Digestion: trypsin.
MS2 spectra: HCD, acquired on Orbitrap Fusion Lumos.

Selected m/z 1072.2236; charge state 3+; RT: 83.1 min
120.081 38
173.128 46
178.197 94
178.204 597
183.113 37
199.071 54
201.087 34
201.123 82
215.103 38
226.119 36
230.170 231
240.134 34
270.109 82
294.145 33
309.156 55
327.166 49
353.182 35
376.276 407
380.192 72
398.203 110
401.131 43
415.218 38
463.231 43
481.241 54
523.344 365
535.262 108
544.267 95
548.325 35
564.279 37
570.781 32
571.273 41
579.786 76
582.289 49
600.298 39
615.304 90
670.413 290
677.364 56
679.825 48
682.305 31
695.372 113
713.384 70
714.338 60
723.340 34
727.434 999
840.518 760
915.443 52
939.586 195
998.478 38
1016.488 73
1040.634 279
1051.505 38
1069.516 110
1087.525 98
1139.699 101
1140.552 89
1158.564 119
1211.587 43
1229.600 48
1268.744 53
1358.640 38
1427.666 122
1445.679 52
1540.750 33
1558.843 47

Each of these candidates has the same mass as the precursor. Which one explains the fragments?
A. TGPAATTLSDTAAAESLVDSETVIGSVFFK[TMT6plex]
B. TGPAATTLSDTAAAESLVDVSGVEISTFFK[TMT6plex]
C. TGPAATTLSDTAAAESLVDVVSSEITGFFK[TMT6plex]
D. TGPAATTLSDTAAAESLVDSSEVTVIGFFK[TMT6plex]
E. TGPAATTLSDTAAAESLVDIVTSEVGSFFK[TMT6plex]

D fits best.

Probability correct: 99%
Peaks accounted for: {"120.081": "immonium F", "173.128": "int(LS-CO)", "183.113": "int(LS-H2O)", "201.087": "int(AE)", "201.123": "int(LS)", "215.103": "int(VD)", "226.119": "int(GPA)", "230.170": "cleaved tag", "240.134": "int(PAA)", "309.156": "b4-H2O", "327.166": "b4", "376.276": "y1", "380.192": "b5-H2O", "398.203": "b5", "415.218": "int(SLVD)", "481.241": "b6-H2O", "523.344": "y2", "582.289": "b7-H2O", "600.298": "b7", "670.413": "y3", "695.372": "b8-H2O", "713.384": "b8", "727.434": "y4", "840.518": "y5", "915.443": "b10", "939.586": "y6", "998.478": "b11-H2O", "1016.488": "b11", "1040.634": "y7", "1069.516": "b12-H2O", "1087.525": "b12", "1139.699": "y8", "1140.552": "b13-H2O", "1158.564": "b13", "1211.587": "b14-H2O", "1229.600": "b14", "1268.744": "y9", "1358.640": "b15", "1427.666": "b16-H2O", "1445.679": "b16", "1540.750": "b17-H2O"}